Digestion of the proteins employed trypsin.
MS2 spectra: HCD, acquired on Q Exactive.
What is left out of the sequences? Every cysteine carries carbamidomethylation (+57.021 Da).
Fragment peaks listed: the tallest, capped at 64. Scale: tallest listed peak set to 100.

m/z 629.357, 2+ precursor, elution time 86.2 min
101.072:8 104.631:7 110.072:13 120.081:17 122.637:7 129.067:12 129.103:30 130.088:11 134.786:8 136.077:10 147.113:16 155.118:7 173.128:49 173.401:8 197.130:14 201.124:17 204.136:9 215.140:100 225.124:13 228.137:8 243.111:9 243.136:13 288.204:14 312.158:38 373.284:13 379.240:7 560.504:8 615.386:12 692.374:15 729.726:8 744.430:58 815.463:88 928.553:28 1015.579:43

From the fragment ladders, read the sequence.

Precursor m/z 629.357 at 2+ works out to 1256.699 Da neutral mass.

With water plus a proton (19.018) as the starting point, the y ladder from the C-terminus reads:
y1 147.113: +128.095 = K
y3 373.284: +226.171 = a gap consistent with L/I + L/I
y5 615.386: +242.102 = maybe N + Q; order not shown
y6 744.430: +129.044 = E
y7 815.463: +71.033 = A
y8 928.553: +113.090 = L/I
y9 1015.579: +87.026 = S
From the end of the y ladder to the whole peptide (MH+): 242.13 = maybe E + L/I, or K + N; order not shown

These steps get as far as [242.13 Da]SLAE[242.102 Da][226.171 Da]K, leaving the gaps open. L = Leu or Ile.

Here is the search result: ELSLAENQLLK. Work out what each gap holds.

242.13: EL, 242.127 by calculation
242.102: NQ, 242.102 by calculation
226.171: LL, 226.168 by calculation
The peptide's calculated mass is 1256.698 Da.

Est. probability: 99%
Interpreted peaks: 101.072 imm Q, 129.103 y1-H2O, 130.088 y1-NH3, 147.113 y1, 173.128 internal-LS-CO, 201.124 internal-LS, 215.140 a2, 225.124 b2-H2O, 243.111 internal-NQ, 243.136 b2, 312.158 b3-H2O, 373.284 y3, 615.386 y5, 744.430 y6, 815.463 y7, 928.553 y8, 1015.579 y9